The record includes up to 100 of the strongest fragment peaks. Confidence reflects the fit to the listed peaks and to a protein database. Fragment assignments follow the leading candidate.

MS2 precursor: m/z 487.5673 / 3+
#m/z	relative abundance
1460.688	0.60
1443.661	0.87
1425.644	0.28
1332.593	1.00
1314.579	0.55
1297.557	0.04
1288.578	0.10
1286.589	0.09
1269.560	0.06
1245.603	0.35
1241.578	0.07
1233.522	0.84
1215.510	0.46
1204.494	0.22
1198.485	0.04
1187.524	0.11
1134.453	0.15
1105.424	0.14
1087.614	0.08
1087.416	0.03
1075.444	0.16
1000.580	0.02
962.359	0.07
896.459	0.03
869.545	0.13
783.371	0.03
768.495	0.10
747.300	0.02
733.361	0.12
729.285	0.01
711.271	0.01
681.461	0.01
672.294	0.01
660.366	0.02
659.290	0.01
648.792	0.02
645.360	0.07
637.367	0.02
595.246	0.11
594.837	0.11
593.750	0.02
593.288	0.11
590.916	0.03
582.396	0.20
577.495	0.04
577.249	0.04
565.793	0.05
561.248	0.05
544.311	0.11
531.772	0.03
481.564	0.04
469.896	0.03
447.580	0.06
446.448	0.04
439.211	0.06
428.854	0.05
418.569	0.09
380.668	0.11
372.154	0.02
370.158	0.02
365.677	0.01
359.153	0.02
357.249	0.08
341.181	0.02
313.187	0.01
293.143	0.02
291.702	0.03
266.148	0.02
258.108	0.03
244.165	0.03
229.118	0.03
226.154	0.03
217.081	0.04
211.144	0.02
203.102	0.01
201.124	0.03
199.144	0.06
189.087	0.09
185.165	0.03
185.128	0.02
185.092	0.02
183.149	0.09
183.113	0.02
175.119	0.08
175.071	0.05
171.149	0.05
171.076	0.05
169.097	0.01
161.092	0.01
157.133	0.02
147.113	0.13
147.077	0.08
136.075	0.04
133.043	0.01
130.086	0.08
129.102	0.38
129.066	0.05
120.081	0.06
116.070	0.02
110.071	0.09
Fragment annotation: 147.113 (y1); 1134.453 (y10); 1233.522 (y11); 1332.593 (y12); 370.158 (b6^2); 1215.510 (b11); 1314.579 (b12); 129.102 (y1-H2O); 130.086 (y1-NH3); 211.144 (b2-NH3); 1198.485 (b11-NH3); 1297.557 (b12-NH3); 648.792 (b12-H2O^2); 1187.524 (a11); 1286.589 (a12); 481.564 (p-H2O^3); 1460.688 (p); 120.081 (imm. F); 133.043 (imm. C(cam))
Proposed sequence: KVVVC(+57.02)DNGTGFVK plus a calcium ion in place of two protons (+37.947 Da), site not determined
Estimated confidence: favoured, 80%
Close rivals: anything else - outside chance, 20%

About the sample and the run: Species of origin: Homo sapiens. Affinity purification-mass spectrometry of Twin-Strep-tagged PD-1 expressed in Jurkat T cells to define the PD-1 interactome after contact with Raji B cells, with or without PD-L1 and the superantigen SEE. Cells were lysed before or 2 and 5 min after contact, with untagged PD-1 Jurkat cells as specificity controls, in three biological replicates. The runs here are peak lists from data-dependent runs used for spectral library building. Sample conditions: strain: Jurkat T cells with Raji B cells; material: cell lysate; extract: Strep-Tactin affinity purification of PD-1 complexes. Proteins were proteolysed with trypsin. Spectrometer: Orbitrap Fusion Lumos. Fragment peaks have been charge-reduced to 1+ wherever their charge could be determined.